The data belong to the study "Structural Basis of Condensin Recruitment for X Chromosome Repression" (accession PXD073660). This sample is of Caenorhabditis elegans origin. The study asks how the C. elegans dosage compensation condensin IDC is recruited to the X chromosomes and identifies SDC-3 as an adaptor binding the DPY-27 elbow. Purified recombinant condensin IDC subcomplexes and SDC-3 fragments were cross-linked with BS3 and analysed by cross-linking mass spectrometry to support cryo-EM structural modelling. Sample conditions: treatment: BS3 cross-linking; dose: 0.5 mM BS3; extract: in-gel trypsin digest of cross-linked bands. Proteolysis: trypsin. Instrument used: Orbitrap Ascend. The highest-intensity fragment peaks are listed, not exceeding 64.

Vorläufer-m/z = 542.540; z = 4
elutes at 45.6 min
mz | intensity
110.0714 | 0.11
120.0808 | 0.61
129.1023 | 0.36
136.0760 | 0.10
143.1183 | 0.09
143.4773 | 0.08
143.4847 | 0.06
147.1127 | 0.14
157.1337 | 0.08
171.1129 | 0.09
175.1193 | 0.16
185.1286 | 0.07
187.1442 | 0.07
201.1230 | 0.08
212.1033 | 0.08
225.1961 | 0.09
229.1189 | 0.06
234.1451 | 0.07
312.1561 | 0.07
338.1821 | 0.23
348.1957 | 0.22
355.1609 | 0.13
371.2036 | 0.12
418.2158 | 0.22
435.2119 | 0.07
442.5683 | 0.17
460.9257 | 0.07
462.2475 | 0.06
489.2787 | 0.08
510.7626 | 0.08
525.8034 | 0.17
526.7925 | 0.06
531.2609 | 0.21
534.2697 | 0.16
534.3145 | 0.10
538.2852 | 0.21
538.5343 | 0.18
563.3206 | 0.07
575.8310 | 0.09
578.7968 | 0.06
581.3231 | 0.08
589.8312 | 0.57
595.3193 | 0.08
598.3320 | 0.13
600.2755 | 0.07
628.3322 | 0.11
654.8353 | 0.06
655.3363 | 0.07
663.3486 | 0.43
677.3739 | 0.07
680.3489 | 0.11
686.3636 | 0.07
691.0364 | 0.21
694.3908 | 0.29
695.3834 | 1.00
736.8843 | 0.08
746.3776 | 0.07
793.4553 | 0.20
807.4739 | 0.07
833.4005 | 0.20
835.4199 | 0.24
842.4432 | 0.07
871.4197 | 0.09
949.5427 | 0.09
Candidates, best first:
* KLALTASHIN[Deamidated]QM[Oxidation]FPNIHSK (80%)
* KLALTASHINQ[Deamidated]M[Oxidation]FPNIHSK (5%)
Precursor neutral mass: 2166.131 Da
Matched peaks (best match):
- imm H, 110.0714
- imm F, 120.0808
- y1-H2O, 129.1023
- y1, 147.1127
- int(LA-CO), 157.1337
- int(LA), 185.1286
- int(IN[Deamidated]-CO), 201.1230
- int(PN), 212.1033
- int(IN[Deamidated]), 229.1189
- y2, 234.1451
- int(SHI), 338.1821
- y6²⁺, 348.1957
- y3, 371.2036
- b12³⁺, 442.5683
- int(PNIH), 462.2475
- b10²⁺, 525.8034
- precursor-NH3⁴⁺, 538.2852
- precursor-NH3⁴⁺+i, 538.5343
- b11-NH3²⁺, 581.3231
- b11²⁺, 589.8312
- y5, 598.3320
- b12-NH3²⁺, 654.8353
- b12-NH3²⁺+i, 655.3363
- b12²⁺, 663.3486
- y6-H2O, 677.3739
- y18³⁺, 680.3489
- y6, 695.3834
- b13²⁺, 736.8843
- y15²⁺, 871.4197